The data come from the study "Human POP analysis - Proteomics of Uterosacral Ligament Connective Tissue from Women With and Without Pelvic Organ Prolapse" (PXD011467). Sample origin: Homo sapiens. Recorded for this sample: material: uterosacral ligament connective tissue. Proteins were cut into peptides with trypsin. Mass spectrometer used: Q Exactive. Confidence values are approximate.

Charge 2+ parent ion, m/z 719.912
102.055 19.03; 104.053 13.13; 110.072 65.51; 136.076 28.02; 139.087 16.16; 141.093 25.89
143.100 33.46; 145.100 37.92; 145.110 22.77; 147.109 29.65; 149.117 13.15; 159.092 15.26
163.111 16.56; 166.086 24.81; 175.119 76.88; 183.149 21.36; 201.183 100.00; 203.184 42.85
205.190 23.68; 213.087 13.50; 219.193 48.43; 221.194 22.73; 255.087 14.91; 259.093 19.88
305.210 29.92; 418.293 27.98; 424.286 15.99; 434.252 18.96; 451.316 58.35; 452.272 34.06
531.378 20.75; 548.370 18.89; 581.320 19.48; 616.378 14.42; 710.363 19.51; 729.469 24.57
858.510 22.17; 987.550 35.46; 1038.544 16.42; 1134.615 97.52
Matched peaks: 102.055 (immonium E); 175.119 (y1); 424.286 (a1); 581.320 (b2); 616.378 (y5); 710.363 (b3); 729.469 (y6); 858.510 (y7); 987.550 (y8); 1038.544 (b6); 1134.615 (b7-NH3)
Leading candidate: [iTRAQ8plex]-FEELTNLIR
Confidence: 99%
PTMs: an iTRAQ 8-plex tag on the N-terminus
Formula: C58[13C]7H107N16[15N]O19
Monoisotopic mass: 1437.8134 Da
Share of listed intensity explained: 30%
Backbone bonds with an ion: 6 of 8
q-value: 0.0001
Observed mass: 1437.809 Da
Order not shown by the fragments: T5-N6